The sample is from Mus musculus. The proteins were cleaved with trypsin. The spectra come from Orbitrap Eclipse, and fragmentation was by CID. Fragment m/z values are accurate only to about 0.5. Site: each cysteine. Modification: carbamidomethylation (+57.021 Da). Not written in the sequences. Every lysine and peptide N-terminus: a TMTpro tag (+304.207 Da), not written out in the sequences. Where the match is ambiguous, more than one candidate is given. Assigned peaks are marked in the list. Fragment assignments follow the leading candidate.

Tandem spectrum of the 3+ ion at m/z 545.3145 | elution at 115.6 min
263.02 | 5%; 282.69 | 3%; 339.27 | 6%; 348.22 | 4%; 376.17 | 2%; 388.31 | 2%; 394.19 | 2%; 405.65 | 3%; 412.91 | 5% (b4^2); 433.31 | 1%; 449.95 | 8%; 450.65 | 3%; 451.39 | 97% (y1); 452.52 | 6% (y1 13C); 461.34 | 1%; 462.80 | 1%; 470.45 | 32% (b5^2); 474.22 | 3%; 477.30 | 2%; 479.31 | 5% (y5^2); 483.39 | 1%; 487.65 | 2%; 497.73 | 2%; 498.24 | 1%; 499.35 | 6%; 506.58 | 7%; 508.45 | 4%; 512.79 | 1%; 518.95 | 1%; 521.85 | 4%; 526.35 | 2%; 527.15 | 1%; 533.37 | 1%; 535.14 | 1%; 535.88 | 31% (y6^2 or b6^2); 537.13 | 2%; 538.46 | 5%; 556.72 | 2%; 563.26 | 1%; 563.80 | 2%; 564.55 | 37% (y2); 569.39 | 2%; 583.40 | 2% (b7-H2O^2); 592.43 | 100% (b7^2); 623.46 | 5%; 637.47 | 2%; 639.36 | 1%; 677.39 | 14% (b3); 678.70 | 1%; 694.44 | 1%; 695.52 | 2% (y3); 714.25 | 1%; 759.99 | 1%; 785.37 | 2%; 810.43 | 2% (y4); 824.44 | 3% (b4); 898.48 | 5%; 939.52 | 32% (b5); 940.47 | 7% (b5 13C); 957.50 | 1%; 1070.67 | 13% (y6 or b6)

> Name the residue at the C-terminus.
Lysine, written K.

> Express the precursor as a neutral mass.
Neutral mass: 1632.922 Da; formula: (m/z − 1.00728) × 3.

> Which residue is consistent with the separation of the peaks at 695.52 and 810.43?
A gap of 114.91 fits aspartate (D), residue mass 115.03.

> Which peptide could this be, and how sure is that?
QMIFDMLK [confident, 99%]

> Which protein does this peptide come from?
Cyclic nucleotide-gated channel beta-1 (Cngb1, E1AZ71), residues 1045 to 1052.

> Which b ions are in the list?
b3, b4, b5 and b7.